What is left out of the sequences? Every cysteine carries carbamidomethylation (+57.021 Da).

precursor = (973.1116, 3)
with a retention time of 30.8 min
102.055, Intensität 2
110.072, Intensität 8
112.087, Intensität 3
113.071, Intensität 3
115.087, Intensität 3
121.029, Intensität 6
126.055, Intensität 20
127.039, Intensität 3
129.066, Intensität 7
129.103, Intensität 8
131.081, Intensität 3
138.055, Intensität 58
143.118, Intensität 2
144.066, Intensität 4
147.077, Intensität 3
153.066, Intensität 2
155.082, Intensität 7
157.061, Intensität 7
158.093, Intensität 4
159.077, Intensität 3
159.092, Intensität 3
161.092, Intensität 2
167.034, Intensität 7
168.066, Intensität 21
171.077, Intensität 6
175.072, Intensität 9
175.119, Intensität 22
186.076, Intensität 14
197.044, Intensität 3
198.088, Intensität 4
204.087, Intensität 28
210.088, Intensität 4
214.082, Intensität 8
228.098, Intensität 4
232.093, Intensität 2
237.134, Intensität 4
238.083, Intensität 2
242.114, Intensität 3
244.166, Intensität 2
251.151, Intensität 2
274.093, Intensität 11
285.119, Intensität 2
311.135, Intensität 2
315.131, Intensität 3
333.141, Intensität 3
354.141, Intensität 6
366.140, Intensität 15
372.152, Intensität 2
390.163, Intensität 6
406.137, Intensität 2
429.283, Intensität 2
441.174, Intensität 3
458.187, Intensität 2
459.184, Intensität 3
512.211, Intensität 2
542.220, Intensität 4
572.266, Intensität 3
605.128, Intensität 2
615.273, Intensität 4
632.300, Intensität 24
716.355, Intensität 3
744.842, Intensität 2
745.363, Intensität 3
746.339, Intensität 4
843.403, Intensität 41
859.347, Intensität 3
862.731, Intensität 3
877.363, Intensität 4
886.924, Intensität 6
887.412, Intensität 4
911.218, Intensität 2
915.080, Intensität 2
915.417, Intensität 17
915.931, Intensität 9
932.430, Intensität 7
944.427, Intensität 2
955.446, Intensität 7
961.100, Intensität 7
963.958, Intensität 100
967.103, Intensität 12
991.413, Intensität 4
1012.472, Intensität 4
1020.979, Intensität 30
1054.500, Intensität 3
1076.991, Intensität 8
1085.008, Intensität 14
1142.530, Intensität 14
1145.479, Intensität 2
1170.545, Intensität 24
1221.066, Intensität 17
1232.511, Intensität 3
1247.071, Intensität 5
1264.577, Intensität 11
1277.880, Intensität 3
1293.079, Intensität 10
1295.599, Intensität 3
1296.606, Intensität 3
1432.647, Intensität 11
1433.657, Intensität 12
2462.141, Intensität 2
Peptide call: SSGTGSTGNQNPGSPRPGSTGTWNPGSSER
Certainty: 99%
Also possible: n/a
PTMs: none; Formula: C116H181N41O48; Mass error: +5.0 ppm; Matched intensity: 54%; Backbone bonds with an ion: 16 of 29; From protein: Fibrinogen alpha chain (FGA, P02671)
Fragment matches: y1 +R = 175.12 | y6 = 632.30 | y7 +N = 746.34 | y8 +W = 932.43 | y14 = 1432.65 | y16++ +PR = 843.40 | y17++ +S = 886.92 | y19++ +PG = 963.96 | y20++ +N = 1020.98 | y21++ +Q = 1085.01 | y23++ +GN = 1170.55 | y24++ +T = 1221.07 | y25++ +S = 1264.58 | y26++ +G = 1293.08 | b2 +SS = 175.07 | b3 +G = 232.09 | b4 +T = 333.14 | b5 +G = 390.16 | b10 = 877.36 | b11 +N = 991.41 | b13 +PG = 1145.48 | b14 +S = 1232.51 | y1-NH3 = 158.09 | y6-NH3 = 615.27 | y19-NH3++ = 955.45 | y20-NH3++ = 1012.47 | b2-H2O = 157.06 | b3-H2O = 214.08 | b4-H2O = 315.13 | b5-H2O = 372.15 | b6-H2O = 459.18 | b10-H2O = 859.35 | a2 = 147.08 | precursor-H2O+++ = 967.10 | int. GT-CO = 131.08 | int. PG = 155.08 | int. GT = 159.08 | int. PGS = 242.11 | int. PGSSE = 458.19 | Imm-E = 102.06 | Imm-R-NH3 = 112.09 | Imm-W = 159.09 | y14 isotope = 1433.66

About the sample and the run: The sample was prepared from Homo sapiens. The study characterizes chondroitin sulfate linkage and heavy-chain cross-linkage region glycopeptides of the inter-alpha-trypsin inhibitor complex (bikunin) from human plasma, urine and cerebrospinal fluid. Tryptic glycopeptides were enriched by strong anion exchange with stepwise NaCl elution, partially depolymerized with chondroitinase ABC, and analyzed by LC-MS/MS under varying HCD conditions, including sodium adduct analysis and beta elimination. Sample details: material: plasma; extract: strong anion exchange eluate, 0.4 M NaCl, chondroitinase ABC; method: Q Exactive, HCD. MS/MS fragmentation: HCD.